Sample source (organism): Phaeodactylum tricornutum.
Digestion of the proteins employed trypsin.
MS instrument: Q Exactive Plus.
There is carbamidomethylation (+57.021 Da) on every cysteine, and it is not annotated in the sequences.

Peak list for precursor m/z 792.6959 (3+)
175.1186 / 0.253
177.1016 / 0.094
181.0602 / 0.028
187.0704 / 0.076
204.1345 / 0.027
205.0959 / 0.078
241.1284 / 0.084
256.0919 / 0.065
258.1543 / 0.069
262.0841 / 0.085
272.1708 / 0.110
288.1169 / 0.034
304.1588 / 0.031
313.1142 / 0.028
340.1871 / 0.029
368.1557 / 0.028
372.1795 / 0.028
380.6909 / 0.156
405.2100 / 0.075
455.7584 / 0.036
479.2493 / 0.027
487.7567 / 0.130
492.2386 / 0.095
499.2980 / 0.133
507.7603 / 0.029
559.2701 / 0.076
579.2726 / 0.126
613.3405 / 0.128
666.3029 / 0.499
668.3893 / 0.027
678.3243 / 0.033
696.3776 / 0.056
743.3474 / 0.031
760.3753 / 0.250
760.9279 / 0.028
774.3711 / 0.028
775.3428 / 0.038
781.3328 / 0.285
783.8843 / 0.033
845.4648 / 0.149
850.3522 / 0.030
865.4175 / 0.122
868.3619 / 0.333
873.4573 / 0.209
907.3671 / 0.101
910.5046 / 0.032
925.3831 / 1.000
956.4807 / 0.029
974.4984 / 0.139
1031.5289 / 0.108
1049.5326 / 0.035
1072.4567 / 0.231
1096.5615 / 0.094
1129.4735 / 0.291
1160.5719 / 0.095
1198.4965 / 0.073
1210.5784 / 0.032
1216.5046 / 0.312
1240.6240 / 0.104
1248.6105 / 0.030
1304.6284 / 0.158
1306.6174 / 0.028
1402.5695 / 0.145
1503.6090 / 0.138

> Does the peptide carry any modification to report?
Yes, specifically oxidation on M6.

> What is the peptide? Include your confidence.
TRLQNM(ox)ITGESGFGSDSSSTER - 99%

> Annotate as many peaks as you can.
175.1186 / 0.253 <y1>
177.1016 / 0.094 <internal-GF-CO>
181.0602 / 0.028 <none>
187.0704 / 0.076 <internal-GE>
204.1345 / 0.027 <none>
205.0959 / 0.078 <internal-GF>
241.1284 / 0.084 <b2-NH3>
256.0919 / 0.065 <none>
258.1543 / 0.069 <b2>
262.0841 / 0.085 <internal-NM(ox)>
272.1708 / 0.110 <none>
288.1169 / 0.034 <internal-TGE>
304.1588 / 0.031 <y2>
313.1142 / 0.028 <none>
340.1871 / 0.029 <none>
368.1557 / 0.028 <none>
372.1795 / 0.028 <b6-NH3(2+)>
380.6909 / 0.156 <b6(2+)>
405.2100 / 0.075 <y3>
455.7584 / 0.036 <none>
479.2493 / 0.027 <none>
487.7567 / 0.130 <b8(2+)>
492.2386 / 0.095 <y4>
499.2980 / 0.133 <b4>
507.7603 / 0.029 <none>
559.2701 / 0.076 <none>
579.2726 / 0.126 <y5>
613.3405 / 0.128 <b5>
666.3029 / 0.499 <y6>
668.3893 / 0.027 <none>
678.3243 / 0.033 <none>
696.3776 / 0.056 <b6-CH4SO>
743.3474 / 0.031 <b6-NH3>
760.3753 / 0.250 <b6>
760.9279 / 0.028 <none>
774.3711 / 0.028 <none>
775.3428 / 0.038 <none>
781.3328 / 0.285 <y7>
783.8843 / 0.033 <none>
845.4648 / 0.149 <a7>
850.3522 / 0.030 <y8-H2O>
865.4175 / 0.122 <none>
868.3619 / 0.333 <y8>
873.4573 / 0.209 <b7>
907.3671 / 0.101 <y9-H2O>
910.5046 / 0.032 <b8-CH4SO>
925.3831 / 1.000 <y9>
956.4807 / 0.029 <none>
974.4984 / 0.139 <b8>
1031.5289 / 0.108 <b9>
1049.5326 / 0.035 <none>
1072.4567 / 0.231 <y10>
1096.5615 / 0.094 <none>
1129.4735 / 0.291 <y11>
1160.5719 / 0.095 <b10>
1198.4965 / 0.073 <y12-H2O>
1210.5784 / 0.032 <none>
1216.5046 / 0.312 <y12>
1240.6240 / 0.104 <b12-CH4SO>
1248.6105 / 0.030 <none>
1304.6284 / 0.158 <b12>
1306.6174 / 0.028 <none>
1402.5695 / 0.145 <y14>
1503.6090 / 0.138 <y15>

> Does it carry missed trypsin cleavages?
It contains 1, located after R2.

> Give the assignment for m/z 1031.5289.
The identity of the m/z 1031.5289 peak is b9: the first 9 residues (TRLQNMITG), charge 1+.

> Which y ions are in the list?
y1, y2, y3, y4, y5, y6, y7, y8, y9, y10, y11, y12, y14 and y15.